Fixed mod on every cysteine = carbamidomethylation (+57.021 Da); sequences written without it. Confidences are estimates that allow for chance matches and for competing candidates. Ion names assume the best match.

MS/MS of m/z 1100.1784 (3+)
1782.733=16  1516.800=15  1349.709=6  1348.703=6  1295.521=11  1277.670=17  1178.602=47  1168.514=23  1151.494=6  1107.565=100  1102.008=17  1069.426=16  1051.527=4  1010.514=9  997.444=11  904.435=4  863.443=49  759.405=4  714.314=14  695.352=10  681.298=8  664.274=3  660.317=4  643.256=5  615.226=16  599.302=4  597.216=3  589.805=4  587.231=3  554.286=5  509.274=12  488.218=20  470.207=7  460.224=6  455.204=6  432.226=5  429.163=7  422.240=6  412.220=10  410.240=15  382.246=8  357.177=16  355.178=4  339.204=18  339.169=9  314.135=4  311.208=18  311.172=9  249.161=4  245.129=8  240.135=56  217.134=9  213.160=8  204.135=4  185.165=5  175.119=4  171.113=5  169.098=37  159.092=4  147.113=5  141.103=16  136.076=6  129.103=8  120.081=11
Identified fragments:
mz,ion
147.113,y1
204.135,y2
422.240,y4
509.274,y5
695.352,y6
863.443,y8
432.226,y8++
1010.514,y9
1107.565,y10
554.286,y10++
1178.602,y11
589.805,y11++
1277.670,y12
1348.703,y13
1516.800,y15
357.177,b4
488.218,b5
714.314,b7
997.444,b9
1168.514,b11
1782.733,b17
129.103,y1-H2O
339.169,b4-H2O
470.207,b5-H2O
1151.494,b11-NH3
460.224,a5
141.103,PA-CO internal
169.098,PA internal
171.113,AV internal
217.134,PF-CO internal
240.135,PAA internal
245.129,PF internal
314.135,PTD internal
339.204,PAAV internal
355.178,PAW internal
410.240,PAAVA internal
429.163,PTDD internal
455.204,PWGN internal
599.302,PFPAW internal
615.226,PTDDGE internal
660.317,PAWSAF internal
681.298,PEPWGN internal
120.081,imm. F
159.092,imm. W
1349.709,y13 iso1
Top candidate: SPTAMPEPWGNPTDDGEPAAVAPFPAWSAFGK
Confidence: 0.99
Calculated monoisotopic mass: 3297.5077 Da | Error: +1.7 ppm | Cleavages seen: 17 of 31 | From protein: Protein prune homolog 2 (PRUNE2, Q8WUY3) | Position in protein: 774-805 | Protein's organism: Homo sapiens | Measured neutral mass: 3297.513 Da | Order not shown by the fragments: S1-A4, P6-E7, P8-W9, G10-N11, P12-E17, P18-A19, P25-A26, A29-F30

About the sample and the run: The sample was taken from Homo sapiens. Sample details: material: kidney tissue; method: LC-MS/MS, Q Exactive HF. The enzyme used for digestion was trypsin. Acquired with HCD fragmentation.